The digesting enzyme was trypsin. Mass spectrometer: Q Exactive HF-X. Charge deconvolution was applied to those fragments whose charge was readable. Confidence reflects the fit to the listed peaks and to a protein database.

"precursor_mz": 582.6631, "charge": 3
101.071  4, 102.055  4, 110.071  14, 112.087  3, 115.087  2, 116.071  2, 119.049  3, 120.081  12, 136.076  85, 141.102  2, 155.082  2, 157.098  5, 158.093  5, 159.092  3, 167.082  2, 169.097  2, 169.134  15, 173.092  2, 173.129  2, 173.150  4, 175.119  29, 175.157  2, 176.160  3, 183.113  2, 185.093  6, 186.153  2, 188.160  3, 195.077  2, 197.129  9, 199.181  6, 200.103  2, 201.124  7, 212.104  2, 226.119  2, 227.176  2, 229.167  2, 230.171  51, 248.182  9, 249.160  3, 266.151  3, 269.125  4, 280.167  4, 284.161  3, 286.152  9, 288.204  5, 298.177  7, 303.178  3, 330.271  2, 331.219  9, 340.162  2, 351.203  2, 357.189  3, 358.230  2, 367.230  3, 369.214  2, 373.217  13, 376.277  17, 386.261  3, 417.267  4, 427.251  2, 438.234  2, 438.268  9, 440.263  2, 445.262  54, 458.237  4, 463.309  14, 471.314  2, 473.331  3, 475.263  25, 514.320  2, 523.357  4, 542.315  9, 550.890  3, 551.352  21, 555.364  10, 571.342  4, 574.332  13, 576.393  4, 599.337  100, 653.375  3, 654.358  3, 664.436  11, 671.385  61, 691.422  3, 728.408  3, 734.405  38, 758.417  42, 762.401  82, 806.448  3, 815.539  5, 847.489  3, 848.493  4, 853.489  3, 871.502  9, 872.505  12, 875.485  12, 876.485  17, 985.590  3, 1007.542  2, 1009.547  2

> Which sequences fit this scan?
[+229.1629]-TNPGYLLSPVTAQR
How sure: very high
Also possible: none

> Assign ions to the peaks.
immonium Q at 101.071; immonium R-NH3 at 112.087; immonium Y at 136.076; int PG at 155.082; int SP-CO at 157.098; y1-NH3+ at 158.093; int SP-H2O at 167.082; int PV-CO at 169.134; int TA at 173.092; int LS-CO at 173.129; y1+ at 175.119; int LS-H2O at 183.113; int SP at 185.093; int PV at 197.129; int LL-CO at 199.181; int AQ at 200.103; int LS at 201.124; int NP at 212.104; int LL at 227.176; cleaved tag at 230.171; int SPV-H2O at 266.151; int NPG at 269.125; int LSP-H2O at 280.167; int SPV at 284.161; y2-NH3+ at 286.152; int LSP at 298.177; y2+ at 303.178; b1+ at 331.219; y3-NH3+ at 357.189; int PVTA at 369.214; a2+ at 417.267; b2-H2O+ at 427.251; b2+ at 445.262; y4-NH3+ at 458.237; y4+ at 475.263; a3+ at 514.320; b3+ at 542.315; a4+ at 571.342; y5+ at 574.332; b4+ at 599.337; y6-H2O+ at 653.375; y6-NH3+ at 654.358; y6+ at 671.385; a5+ at 734.405; y7+ at 758.417; b5+ at 762.401; a6+ at 847.489; y8-H2O+ at 853.489; y8+ at 871.502; b6+ at 875.485